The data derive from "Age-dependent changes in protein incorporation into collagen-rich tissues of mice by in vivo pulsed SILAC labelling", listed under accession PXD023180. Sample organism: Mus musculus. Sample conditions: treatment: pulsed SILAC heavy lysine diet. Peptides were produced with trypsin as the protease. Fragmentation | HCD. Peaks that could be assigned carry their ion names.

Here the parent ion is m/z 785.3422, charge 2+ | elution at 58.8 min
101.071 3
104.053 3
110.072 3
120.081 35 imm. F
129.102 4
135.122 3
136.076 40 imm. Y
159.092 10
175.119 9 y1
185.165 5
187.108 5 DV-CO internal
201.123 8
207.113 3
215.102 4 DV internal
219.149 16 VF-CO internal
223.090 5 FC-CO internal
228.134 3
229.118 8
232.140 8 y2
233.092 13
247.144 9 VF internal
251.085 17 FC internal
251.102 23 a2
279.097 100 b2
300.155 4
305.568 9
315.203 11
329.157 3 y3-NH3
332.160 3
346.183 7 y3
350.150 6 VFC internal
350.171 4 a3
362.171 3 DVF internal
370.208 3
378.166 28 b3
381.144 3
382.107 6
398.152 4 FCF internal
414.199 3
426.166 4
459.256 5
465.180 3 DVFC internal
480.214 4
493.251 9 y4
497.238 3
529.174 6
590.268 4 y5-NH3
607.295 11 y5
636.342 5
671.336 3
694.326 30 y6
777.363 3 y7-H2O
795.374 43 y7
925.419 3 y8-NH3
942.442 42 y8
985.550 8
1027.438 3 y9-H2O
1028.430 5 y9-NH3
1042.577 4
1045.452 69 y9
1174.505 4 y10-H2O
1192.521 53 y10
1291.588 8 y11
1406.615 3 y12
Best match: YDVFCFTSNFNGR
Assignment confidence: secure, 99%
Not ruled out: none in contention
Chemical formula: C71H96N18O21S
Theoretical neutral mass: 1568.6718 Da
Precursor mass error: -1.3 ppm
Bonds covered: 12 of 12
Protein: Hyaluronan and proteoglycan link protein 1 (Hapln1, Q9QUP5)
Species: Mus musculus
Precursor neutral mass: 1568.670 Da